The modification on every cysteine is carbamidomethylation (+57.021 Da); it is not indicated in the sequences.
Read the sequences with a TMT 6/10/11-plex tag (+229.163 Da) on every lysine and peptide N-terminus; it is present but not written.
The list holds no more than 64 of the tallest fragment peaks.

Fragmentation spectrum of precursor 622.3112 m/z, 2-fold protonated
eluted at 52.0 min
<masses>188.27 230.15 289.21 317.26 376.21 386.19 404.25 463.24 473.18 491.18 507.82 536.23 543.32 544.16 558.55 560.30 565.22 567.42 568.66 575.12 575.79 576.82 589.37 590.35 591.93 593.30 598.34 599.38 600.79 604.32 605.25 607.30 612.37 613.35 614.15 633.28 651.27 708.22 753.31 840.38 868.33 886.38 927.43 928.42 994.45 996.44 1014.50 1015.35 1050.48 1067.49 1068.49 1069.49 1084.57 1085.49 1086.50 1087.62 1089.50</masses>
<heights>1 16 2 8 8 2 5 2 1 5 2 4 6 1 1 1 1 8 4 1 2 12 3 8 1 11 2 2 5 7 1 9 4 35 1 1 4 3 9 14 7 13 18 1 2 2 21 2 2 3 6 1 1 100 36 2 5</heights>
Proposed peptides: {"SSSCGCK": 0.99}
Modifications: only the fixed ones
Cleavages seen: 6 of 6
Peptide ends: one end was not made by the enzyme
Peak identities: 289.21 (a1) | 317.26 (b1) | 376.21 (y1 or a2) | 404.25 (b2) | 463.24 (a3) | 491.18 (b3) | 536.23 (y2) | 593.30 (y3) | 613.35 (precursor-H2O++) | 633.28 (b4-H2O) | 651.27 (b4) | 708.22 (b5) | 753.31 (y4) | 840.38 (y5) | 868.33 (b6) | 927.43 (y6) | 928.42 (y6 isotope)

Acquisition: The sample under study is from Rattus norvegicus. Sample conditions: strain: Han Wistar (RjHan:WI); time: 12 weeks on diet; diet: CDAA and CSAA animals mixed in one TMT plex. Digestion of the proteins employed trypsin. MS2 spectra: CID, acquired on Orbitrap Fusion Lumos. Fragment masses are of low resolution, good to about 0.5 m/z.